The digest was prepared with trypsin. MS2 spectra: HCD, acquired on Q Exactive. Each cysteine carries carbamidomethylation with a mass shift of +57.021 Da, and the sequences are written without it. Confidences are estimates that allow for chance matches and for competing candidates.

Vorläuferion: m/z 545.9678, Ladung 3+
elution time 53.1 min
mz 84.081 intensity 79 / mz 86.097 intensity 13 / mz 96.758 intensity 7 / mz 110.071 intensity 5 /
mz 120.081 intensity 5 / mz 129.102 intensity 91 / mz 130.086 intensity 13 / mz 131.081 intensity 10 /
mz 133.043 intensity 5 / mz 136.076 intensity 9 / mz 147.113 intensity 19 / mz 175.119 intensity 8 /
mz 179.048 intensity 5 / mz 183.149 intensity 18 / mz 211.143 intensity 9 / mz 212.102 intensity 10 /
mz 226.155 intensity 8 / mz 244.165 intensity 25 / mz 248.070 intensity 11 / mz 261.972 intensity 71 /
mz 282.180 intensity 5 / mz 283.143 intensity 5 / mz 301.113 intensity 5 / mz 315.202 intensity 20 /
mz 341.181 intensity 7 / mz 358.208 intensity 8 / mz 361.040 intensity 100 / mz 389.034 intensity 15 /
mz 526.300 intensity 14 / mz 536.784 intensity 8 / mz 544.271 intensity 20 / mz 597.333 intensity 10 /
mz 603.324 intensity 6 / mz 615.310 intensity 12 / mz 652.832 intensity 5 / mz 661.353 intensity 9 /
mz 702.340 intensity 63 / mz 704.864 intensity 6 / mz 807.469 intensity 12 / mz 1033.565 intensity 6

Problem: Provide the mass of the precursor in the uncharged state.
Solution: It is 1634.882 Da, since (m/z − 1.00728) × 3 gives that value.

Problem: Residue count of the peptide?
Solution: Residue count: 15.

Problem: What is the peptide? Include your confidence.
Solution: KVSCKPEPLAPNPAK (prob. 98%)

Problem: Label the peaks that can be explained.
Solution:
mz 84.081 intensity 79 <imm K-17> / mz 86.097 intensity 13 <imm L/I> / mz 96.758 intensity 7 <?> / mz 110.071 intensity 5 <?> /
mz 120.081 intensity 5 <?> / mz 129.102 intensity 91 <y1-18> / mz 130.086 intensity 13 <y1-17> / mz 131.081 intensity 10 <?> /
mz 133.043 intensity 5 <imm C(cam)> / mz 136.076 intensity 9 <?> / mz 147.113 intensity 19 <y1> / mz 175.119 intensity 8 <?> /
mz 179.048 intensity 5 <?> / mz 183.149 intensity 18 <?> / mz 211.143 intensity 9 <b2-17> / mz 212.102 intensity 10 <?> /
mz 226.155 intensity 8 <?> / mz 244.165 intensity 25 <?> / mz 248.070 intensity 11 <?> / mz 261.972 intensity 71 <?> /
mz 282.180 intensity 5 <?> / mz 283.143 intensity 5 <?> / mz 301.113 intensity 5 <?> / mz 315.202 intensity 20 <b3> /
mz 341.181 intensity 7 <?> / mz 358.208 intensity 8 <?> / mz 361.040 intensity 100 <?> / mz 389.034 intensity 15 <?> /
mz 526.300 intensity 14 <y5> / mz 536.784 intensity 8 <?> / mz 544.271 intensity 20 <?> / mz 597.333 intensity 10 <y6> /
mz 603.324 intensity 6 <b5> / mz 615.310 intensity 12 <?> / mz 652.832 intensity 5 <b12-17^2> / mz 661.353 intensity 9 <b12^2> /
mz 702.340 intensity 63 <?> / mz 704.864 intensity 6 <y13^2> / mz 807.469 intensity 12 <y8> / mz 1033.565 intensity 6 <y10>

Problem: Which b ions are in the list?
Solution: b3, b5 and b12.

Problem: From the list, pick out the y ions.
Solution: y1, y5, y6, y8, y10 and y13.